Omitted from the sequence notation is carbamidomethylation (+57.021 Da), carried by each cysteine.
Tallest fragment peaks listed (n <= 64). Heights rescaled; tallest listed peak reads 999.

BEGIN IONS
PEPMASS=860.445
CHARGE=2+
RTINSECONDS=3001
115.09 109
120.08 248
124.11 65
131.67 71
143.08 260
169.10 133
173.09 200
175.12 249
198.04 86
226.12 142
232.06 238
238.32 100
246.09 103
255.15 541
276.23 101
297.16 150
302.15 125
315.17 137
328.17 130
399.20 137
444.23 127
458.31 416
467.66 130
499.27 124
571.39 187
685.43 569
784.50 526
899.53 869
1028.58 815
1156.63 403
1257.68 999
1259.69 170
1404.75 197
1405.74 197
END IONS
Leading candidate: AAATFTQEDVNLGLIR via the M+1 peak - 90%
Mods: none
Molecular formula: C75H123N21O25
Theoretical neutral mass: 1717.8999 Da
Intensity explained: 74%
Bonds covered: 11 of 15
Taxon: Homo sapiens
Precursor neutral mass: 1718.875 Da (M+1 peak)
Residues the ladder does not order: A3-T4, G13-I15
Assigned peaks: y1 175.12 | y4 458.31 | y5 571.39 | y6 685.43 | y7 784.50 | y8 899.53 | y9 1028.58 | y10 1156.63 | y11 1257.68 | y12 1404.75 | b2 143.08 | b4 315.17 | b4-H2O 297.16 | b5-H2O 444.23 | a2 115.09 | internal AT 173.09 | F immonium 120.08 | y12 iso1 1405.74

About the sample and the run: This one is from Homo sapiens. The proteins had been digested by trypsin. Fragmentation by HCD.